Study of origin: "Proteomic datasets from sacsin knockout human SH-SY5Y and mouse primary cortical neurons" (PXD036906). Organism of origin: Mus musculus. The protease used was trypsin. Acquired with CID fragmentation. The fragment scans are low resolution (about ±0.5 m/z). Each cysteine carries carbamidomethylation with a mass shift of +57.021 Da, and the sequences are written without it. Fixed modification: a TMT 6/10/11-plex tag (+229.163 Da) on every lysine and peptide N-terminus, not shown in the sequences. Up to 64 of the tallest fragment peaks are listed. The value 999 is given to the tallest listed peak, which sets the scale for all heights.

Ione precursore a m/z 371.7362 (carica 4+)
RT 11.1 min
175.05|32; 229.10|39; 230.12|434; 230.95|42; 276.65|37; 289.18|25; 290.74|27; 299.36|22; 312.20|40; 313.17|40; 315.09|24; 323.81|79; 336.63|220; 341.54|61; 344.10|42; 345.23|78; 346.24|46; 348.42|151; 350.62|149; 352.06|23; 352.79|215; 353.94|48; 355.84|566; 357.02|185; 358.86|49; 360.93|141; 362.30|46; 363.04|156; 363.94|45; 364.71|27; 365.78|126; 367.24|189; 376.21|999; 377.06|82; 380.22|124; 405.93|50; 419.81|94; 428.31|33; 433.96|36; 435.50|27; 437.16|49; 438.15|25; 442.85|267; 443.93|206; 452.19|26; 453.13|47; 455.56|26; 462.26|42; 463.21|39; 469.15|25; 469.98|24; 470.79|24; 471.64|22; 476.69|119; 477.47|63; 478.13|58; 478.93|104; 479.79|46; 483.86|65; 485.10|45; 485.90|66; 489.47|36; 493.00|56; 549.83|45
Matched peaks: y(1) 376.21, y(4)++ 380.22, b(5)++ 419.81, b(6)++ 476.69, y(1) M+1 377.06
Candidate peptides:
1) RPNQLNRK - 95%
Mods: only the fixed ones
Calculated monoisotopic mass: 1482.9149 Da
Precursor mass error: +0.6 ppm
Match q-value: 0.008
Taxon: Mus musculus
Neutral mass: 1482.916 Da
Residues whose order the peaks leave open: R1-Q4